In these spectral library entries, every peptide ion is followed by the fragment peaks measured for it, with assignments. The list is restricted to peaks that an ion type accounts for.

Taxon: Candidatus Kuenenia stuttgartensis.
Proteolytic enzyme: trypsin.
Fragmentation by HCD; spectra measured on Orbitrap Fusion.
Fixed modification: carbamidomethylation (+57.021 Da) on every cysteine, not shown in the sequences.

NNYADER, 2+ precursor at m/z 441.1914
m/z = 136.077 y = 181 id = imm. Y
m/z = 175.120 y = 204 id = y1
m/z = 212.068 y = 184 id = b2-NH3
m/z = 229.094 y = 205 id = b2
m/z = 286.152 y = 73 id = y2-H2O
m/z = 304.163 y = 999 id = y2
m/z = 419.191 y = 330 id = y3
m/z = 490.228 y = 427 id = y4
m/z = 653.293 y = 324 id = y5
m/z = 750.309 y = 91 id = y6-NH3
How sure: near certain